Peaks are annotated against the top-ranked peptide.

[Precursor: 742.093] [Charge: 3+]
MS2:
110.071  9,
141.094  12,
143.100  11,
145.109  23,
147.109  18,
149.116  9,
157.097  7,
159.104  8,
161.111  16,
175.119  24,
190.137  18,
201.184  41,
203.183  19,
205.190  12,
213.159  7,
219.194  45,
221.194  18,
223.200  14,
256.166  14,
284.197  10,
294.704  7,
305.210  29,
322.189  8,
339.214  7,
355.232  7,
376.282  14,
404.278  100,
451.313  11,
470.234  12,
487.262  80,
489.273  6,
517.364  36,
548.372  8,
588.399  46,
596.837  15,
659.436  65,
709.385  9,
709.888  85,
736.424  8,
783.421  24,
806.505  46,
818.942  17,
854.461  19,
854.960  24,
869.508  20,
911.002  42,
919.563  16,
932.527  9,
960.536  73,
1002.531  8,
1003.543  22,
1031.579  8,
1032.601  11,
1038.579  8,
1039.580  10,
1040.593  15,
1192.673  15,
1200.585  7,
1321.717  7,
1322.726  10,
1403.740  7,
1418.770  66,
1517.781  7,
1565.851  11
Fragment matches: 175.119 is y1 +R, 487.262 is y4 +PSQ, 919.563 is y5 +K[iTRAQ8plex], 1192.673 is y7 +C[Carbamidomethyl]L, 596.837 is y7²⁺, 1321.717 is y8 +E, 1418.770 is y9 +P, 709.888 is y9²⁺, 1565.851 is y10 +F, 783.421 is y10²⁺, 818.942 is y11²⁺ +A, 854.461 is y12²⁺ +A, 911.002 is y13²⁺ +L, 404.278 is b1 +[iTRAQ8plex]-V, 517.364 is b2 +L, 588.399 is b3 +A, 659.436 is b4 +A, 806.505 is b5 +F, 1032.601 is b7 +PE, 869.508 is b10²⁺ +C[Carbamidomethyl]LK[iTRAQ8plex], 470.234 is y4-NH3, 376.282 is a1, 736.424 is parent-NH3³⁺, 256.166 is int(LAA), 305.210 is intact tag, 854.960 is y12²⁺ iso1, 1322.726 is y8 iso1
Call: [iTRAQ8plex]-VLAAFPEC[Carbamidomethyl]LK[iTRAQ8plex]PSQR
Conf.: almost certain
Mods: an iTRAQ 8-plex tag on the N-terminus, carbamidomethylation on C8 and an iTRAQ 8-plex tag on K10
Theoretical neutral mass: 2223.2659 Da
Share of listed intensity explained: 62%
Cleavages seen: 10 of 13
Protein: Isocitrate dehydrogenase (NADP(+)) (PHATRDRAFT_45017, B7FVA8)
Organism: Phaeodactylum tricornutum
Neutral mass: 2223.257 Da

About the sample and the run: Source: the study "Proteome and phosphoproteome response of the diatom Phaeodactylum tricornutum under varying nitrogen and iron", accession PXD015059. Sampled organism(s): Phaeodactylum tricornutum. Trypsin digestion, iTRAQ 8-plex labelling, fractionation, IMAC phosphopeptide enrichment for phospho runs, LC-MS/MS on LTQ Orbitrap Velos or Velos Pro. Sample details: material: cells. Digestion was done with trypsin. Which instrument? LTQ Orbitrap Velos.